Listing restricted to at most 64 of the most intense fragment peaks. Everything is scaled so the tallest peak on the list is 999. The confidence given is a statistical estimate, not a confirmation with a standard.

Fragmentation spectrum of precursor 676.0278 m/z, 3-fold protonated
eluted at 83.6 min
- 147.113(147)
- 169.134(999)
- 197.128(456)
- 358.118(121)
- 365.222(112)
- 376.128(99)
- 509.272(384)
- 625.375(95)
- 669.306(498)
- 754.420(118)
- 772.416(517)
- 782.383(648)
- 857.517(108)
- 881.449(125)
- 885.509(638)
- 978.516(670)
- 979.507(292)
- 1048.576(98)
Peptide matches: {"KLTVNSEIYPVLC(+57.02)GSAFK": "very high"}
Elemental formula: C92H148N22O27S
Cleavages seen: 9 of 17
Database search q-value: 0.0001
Residues whose order the peaks leave open: K1-E7, G14-S15, A16-F17
Explained peaks:
- 147.113(147) y1
- 169.134(999) int PV-CO
- 197.128(456) int PV
- 358.118(121) n/a
- 365.222(112) y3
- 376.128(99) int C(+57.02)GSA
- 509.272(384) y5
- 625.375(95) b6-H2O
- 669.306(498) y6
- 754.420(118) b7-H2O
- 772.416(517) b7
- 782.383(648) y7
- 857.517(108) a8
- 881.449(125) y8
- 885.509(638) b8
- 978.516(670) y9
- 979.507(292) n/a
- 1048.576(98) b9

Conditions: enzyme=trypsin. Acquisition was done on Q Exactive HF.